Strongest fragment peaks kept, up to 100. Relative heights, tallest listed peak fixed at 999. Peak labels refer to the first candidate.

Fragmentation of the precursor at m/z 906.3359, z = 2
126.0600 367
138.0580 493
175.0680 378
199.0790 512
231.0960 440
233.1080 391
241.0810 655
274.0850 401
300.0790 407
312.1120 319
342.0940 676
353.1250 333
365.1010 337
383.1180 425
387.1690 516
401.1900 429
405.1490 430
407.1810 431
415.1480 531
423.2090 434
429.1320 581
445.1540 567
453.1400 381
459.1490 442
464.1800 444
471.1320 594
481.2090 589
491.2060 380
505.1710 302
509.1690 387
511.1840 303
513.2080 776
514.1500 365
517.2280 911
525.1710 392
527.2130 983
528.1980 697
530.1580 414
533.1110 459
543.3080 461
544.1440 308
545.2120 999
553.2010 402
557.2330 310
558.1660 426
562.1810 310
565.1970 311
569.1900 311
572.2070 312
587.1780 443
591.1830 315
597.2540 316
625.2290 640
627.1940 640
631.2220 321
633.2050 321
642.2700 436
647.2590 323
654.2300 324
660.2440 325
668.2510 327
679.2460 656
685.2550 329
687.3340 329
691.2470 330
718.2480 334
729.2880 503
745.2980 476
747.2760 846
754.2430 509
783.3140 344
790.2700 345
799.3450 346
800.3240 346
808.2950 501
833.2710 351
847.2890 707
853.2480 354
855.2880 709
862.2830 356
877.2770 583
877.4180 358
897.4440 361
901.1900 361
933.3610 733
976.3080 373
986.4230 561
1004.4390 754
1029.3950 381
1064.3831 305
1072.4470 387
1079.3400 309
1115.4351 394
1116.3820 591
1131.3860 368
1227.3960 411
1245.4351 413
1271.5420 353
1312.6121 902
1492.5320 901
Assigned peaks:
233.1080  y2 +DV
679.2460  y6
808.2950  y7 +E
545.2120  b5
660.2440  b6 +D
747.2760  b7 +S
933.3610  b9 +AD
1492.5320  b14
790.2700  y7-H2O
976.3080  y9-H2O
199.0790  b2-H2O
429.1320  b4-NH3
527.2130  b5-H2O
528.1980  b5-NH3
729.2880  b7-H2O
800.3240  b8-H2O
1115.4351  b11-H2O
1116.3820  b11-NH3
1245.4351  b12-NH3
517.2280  a5
445.1540  int. DAEE
ID: ESDNVDSADAEEDDSDV
Probability: 0.99
Modifications: none
Theoretical neutral mass: 1810.6501 Da
Precursor mass error: +4.0 ppm
Share of listed intensity explained: 27%
Cleavages seen: 8 of 16
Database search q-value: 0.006
Source protein: Amyloid-beta precursor protein (APP, P05067)
Observed mass: 1810.657 Da

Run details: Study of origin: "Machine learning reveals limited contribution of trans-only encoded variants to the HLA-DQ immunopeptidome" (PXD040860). Species sampled: Homo sapiens. The sample: run type: fraction series; strain: IHW09031; material: HLA-homozygous B lymphoblastoid cells; medium: RPMI with 15% fetal bovine serum and sodium pyruvate; extract: HLA-DQ-bound peptides (SPVL3 antibody affinity eluate); fraction: RP-HPLC fraction 16. The experiment did not involve protease digestion of the sample. Recorded on TripleTOF 5600.